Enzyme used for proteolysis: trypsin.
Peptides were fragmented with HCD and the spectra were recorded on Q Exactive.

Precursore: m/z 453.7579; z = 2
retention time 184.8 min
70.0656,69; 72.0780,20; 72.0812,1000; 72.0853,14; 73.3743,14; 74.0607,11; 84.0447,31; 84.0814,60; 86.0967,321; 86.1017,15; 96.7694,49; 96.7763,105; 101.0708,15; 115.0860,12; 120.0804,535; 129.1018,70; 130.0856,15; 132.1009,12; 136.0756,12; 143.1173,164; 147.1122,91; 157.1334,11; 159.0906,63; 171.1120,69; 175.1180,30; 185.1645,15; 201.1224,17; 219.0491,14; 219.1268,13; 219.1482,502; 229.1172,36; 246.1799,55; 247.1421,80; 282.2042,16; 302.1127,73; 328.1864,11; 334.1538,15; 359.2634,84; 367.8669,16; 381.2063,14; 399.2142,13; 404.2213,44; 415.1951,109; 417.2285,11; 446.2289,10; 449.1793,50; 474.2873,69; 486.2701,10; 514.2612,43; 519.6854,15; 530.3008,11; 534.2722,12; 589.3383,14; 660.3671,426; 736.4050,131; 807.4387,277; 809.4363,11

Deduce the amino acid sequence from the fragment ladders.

Precursor m/z 453.7579, charge 2+, neutral mass 905.501 Da.

y ladder as read from the C-terminus, with water plus a proton (19.018) as the base:
y1 147.1122: +128.0944 = K
y2 246.1799: +99.0677 = V
y3 359.2634: +113.0835 = L/I
y4 474.2873: +115.0239 = D
y5 660.3671: +186.0798 = W
y6 807.4387: +147.0716 = F
Step from the final y ion to the whole peptide (MH+): 99.07 = V

VFWDLVK matches; calculated mass 905.501 Da. The mass differences alone cannot distinguish L from I.

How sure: confident
Peak labels:
- y1, 147.1122
- y2, 246.1799
- y3, 359.2634
- y4, 474.2873
- y5, 660.3671
- y6, 807.4387
- y6^2+, 404.2213
- b2, 247.1421
- y1-18, 129.1018
- y1-17, 130.0856
- a2, 219.1482
- internal DL-28, 201.1224
- internal DL, 229.1172
- internal WD, 302.1127
- internal DLV, 328.1864
- internal FW, 334.1538
- internal WDL, 415.1951
- internal FWD, 449.1793
- internal WDLV, 514.2612
- V immonium, 72.0812
- K-17 immonium, 84.0814
- L/I immonium, 86.0967
- F immonium, 120.0804
- W immonium, 159.0906